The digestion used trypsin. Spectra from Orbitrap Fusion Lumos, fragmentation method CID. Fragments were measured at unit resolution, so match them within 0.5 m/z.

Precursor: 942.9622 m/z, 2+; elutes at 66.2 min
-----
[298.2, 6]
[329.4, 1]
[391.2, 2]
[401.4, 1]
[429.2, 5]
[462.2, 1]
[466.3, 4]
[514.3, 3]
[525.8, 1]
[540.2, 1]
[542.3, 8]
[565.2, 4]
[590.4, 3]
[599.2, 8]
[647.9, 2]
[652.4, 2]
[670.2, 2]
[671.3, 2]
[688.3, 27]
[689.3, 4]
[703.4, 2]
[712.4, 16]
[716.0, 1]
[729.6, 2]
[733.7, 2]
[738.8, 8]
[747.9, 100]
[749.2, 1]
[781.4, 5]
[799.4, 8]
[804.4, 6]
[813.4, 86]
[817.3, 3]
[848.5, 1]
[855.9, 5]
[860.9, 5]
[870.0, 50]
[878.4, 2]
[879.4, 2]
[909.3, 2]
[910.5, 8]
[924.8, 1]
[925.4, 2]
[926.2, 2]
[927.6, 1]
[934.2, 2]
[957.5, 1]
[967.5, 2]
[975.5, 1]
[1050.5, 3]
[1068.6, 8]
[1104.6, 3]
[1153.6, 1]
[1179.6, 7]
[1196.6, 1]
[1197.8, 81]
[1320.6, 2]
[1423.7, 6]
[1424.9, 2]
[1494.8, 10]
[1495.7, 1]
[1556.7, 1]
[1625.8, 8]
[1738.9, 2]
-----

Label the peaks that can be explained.
391.2 -> y3 +MLQ, 688.3 -> y6 +PEA, 817.3 -> y7 +E, 1104.6 -> y10 +EGT, 466.3 -> b2 +(tmt)-VH, 565.2 -> b3 +V, 652.4 -> b4 +S, 781.4 -> b5 +E, 910.5 -> b6 +E, 967.5 -> b7 +G, 1068.6 -> b8 +T, 1197.8 -> b9 +E, 1423.7 -> b11 +PE, 712.4 -> b11^2, 1494.8 -> b12 +A, 747.9 -> b12^2, 1625.8 -> b13 +M, 813.4 -> b13^2, 1738.9 -> b14 +L, 870.0 -> b14^2, 799.4 -> y7-H2O, 1050.5 -> b8-H2O, 1179.6 -> b9-H2O, 689.3 -> y6 13C, 1424.9 -> b11 13C, 1495.7 -> b12 13C

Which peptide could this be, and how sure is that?
(tmt)-VHVSEEGTEPEAMLQ, confident

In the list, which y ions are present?
y3, y6, y7 and y10.